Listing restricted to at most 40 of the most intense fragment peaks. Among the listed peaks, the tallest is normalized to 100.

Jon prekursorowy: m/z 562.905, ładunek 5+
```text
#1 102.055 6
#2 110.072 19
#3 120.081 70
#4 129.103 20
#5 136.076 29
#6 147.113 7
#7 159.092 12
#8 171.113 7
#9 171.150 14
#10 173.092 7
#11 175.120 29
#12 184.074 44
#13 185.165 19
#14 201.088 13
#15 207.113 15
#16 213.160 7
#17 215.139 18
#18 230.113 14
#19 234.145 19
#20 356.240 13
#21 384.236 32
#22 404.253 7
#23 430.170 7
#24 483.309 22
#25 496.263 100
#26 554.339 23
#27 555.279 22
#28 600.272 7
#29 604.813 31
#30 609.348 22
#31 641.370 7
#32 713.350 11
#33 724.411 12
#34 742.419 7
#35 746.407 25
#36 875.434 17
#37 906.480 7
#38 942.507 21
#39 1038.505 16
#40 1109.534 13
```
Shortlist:
1. RNLVASTAELLTSFVVAYEHIPSHR (confidence 99%)
Formula: C126H200N36O37 | Theoretical neutral mass: 2809.4875 Da | Cleavages seen: 14 of 24 | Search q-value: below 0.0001 | Protein: U3 small nucleolar RNA-associated protein 10 (rbg-5, Q7RZM8) | Stretches of unproven order: R1-L3, A8-E9, L10-V15, P22-H24
Interpreted peaks: y4 at 496.263, immonium F at 120.081, b3 at 384.236, y10 2+ at 604.813, immonium Y at 136.076, y1 at 175.120, y6 at 746.407, b5 at 554.339, b4 at 483.309, y9 2+ at 555.279, y5 at 609.348, b9 at 942.507, int LV-CO at 185.165, immonium H at 110.072, int LT at 215.139, y7 at 875.434, y8 at 1038.505, y9 at 1109.534, a3 at 356.240, int AE at 201.088, b7-H2O at 724.411, int YEH at 430.170, int VA at 171.113, int TA at 173.092, b7 at 742.419, b6 at 641.370, int LV at 213.160, immonium E at 102.055

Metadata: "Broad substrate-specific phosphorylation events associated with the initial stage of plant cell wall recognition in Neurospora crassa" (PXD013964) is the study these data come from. Species: Neurospora crassa. Sample details: strain: FGSC 2489; genotype: wild type; medium: Vogel's salts, pre-grown on 2% sucrose; treatment: D-galacturonic acid + L-rhamnose; dose: 1 mM each; time: 2 minute. Protease: trypsin. Instrument | Q Exactive.